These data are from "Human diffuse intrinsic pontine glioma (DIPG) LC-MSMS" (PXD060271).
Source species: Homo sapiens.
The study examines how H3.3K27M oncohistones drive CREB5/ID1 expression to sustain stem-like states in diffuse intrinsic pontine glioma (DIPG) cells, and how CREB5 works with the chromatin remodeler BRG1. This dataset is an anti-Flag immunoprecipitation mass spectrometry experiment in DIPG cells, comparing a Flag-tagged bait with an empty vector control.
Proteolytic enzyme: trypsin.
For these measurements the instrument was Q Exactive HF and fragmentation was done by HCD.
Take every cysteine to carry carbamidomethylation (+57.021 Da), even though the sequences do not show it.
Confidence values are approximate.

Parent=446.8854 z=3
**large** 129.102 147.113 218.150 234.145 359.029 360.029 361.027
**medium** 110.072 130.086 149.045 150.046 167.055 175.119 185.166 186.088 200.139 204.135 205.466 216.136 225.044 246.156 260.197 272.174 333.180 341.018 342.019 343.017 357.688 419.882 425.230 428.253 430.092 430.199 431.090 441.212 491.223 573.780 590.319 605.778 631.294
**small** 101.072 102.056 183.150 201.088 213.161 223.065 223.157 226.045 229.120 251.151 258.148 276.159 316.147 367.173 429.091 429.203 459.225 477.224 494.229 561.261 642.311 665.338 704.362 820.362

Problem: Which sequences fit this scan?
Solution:
1) KAEIEHHEM(+15.99)AK (99%)

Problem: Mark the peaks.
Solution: 102.056 (Imm-E) | 110.072 (Imm-H) | 129.102 (y1-18) | 130.086 (y1-17) | 147.113 (y1) | 200.139 (b2) | 218.150 (y2) | 316.147 (y5^2) | 441.212 (parent-17^3) | 494.229 (y4) | 561.261 (b9^2) | 573.780 (y10-64^2) | 605.778 (y10^2) | 631.294 (y5)

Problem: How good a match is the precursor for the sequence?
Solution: We calculate m/z 446.8872, so the error is -4.0 ppm.

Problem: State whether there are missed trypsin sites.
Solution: 1, located after K1.

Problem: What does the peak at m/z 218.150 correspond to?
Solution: The signal at m/z 218.150 corresponds to y2, namely the last 2 residues (AK), charge 1+.

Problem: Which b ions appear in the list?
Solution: b2 and b9.